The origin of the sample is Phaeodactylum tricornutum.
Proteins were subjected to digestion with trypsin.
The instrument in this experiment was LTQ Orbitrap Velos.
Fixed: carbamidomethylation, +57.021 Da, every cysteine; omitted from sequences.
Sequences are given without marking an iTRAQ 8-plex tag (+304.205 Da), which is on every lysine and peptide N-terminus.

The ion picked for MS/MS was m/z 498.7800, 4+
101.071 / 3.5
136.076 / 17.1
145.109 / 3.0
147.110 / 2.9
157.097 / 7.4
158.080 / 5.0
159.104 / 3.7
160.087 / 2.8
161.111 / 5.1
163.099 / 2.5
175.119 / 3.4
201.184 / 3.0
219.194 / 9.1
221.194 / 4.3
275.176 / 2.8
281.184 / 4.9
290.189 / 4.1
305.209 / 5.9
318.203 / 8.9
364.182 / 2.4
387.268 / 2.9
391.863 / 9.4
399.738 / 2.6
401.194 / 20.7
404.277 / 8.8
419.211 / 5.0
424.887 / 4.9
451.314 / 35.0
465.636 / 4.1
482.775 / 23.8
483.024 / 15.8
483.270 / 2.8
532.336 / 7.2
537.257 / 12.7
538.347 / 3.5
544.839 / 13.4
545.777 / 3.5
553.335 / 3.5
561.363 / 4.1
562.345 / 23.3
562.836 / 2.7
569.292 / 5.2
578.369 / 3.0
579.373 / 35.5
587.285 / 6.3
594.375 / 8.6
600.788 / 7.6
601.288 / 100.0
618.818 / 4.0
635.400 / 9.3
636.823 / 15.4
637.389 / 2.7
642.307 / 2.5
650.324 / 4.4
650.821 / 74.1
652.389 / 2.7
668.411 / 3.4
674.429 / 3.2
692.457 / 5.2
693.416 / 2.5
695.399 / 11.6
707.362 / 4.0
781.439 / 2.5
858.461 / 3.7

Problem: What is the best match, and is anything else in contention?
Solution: M[Oxidation]HAHFEQVIQK
Assignment confidence: 0.98

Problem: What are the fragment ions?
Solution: [(101.07, "imm. Q"), (290.19, "y2²⁺"), (305.21, "cleaved tag"), (401.19, "b7³⁺"), (451.31, "y1"), (482.78, "precursor-CH4SO⁴⁺"), (483.02, "precursor-CH4SO⁴⁺ M+1"), (483.27, "precursor-CH4SO⁴⁺ M+2"), (537.26, "b6²⁺"), (561.36, "y2-H2O"), (562.35, "y2-NH3"), (579.37, "y2"), (601.29, "b7²⁺"), (642.31, "b8-NH3²⁺"), (650.82, "b8²⁺"), (692.46, "y3"), (707.36, "b9²⁺")]

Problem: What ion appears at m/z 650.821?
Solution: The signal at m/z 650.821 corresponds to b8²⁺, namely the first 8 residues (MHAHFEQV), charge 2+.

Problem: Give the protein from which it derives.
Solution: Uncharacterized protein (PTTT1_LOCUS13056, A0A8J9SSA4), residues 1 to 11.